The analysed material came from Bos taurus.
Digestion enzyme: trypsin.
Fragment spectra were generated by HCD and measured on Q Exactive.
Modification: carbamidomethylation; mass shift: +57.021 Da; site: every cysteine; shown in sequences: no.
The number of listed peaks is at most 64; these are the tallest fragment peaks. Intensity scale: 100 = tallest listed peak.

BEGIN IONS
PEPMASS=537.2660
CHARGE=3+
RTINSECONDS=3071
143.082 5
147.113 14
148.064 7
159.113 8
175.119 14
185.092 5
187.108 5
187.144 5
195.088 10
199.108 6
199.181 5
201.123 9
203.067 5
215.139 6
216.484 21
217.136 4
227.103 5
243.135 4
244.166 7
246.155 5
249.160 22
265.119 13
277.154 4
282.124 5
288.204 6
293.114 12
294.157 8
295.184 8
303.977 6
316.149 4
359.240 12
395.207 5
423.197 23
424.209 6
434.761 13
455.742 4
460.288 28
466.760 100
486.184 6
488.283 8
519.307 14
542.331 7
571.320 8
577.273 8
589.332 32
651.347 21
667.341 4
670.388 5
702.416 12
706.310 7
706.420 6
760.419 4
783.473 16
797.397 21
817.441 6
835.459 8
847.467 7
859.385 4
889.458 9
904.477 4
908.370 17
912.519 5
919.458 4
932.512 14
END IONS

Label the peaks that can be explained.
175.119 y1
288.204 y2
359.240 y3
460.288 y4
589.332 y5
702.416 y6
817.441 y7
904.477 y8
195.088 b2
294.157 b3
423.197 b4
577.273 b6
706.310 b7
908.370 b9
571.320 y5-H2O
395.207 a4
316.149 internal SDL
486.184 internal PGESD

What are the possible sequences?
* GHVEPGESDLETALR - 0.99

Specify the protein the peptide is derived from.
Bis(5'-nucleosyl)-tetraphosphatase [asymmetrical] (NUDT2, Q29RJ1), residues 43 to 57.

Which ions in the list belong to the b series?
b2, b3, b4, b6, b7 and b9.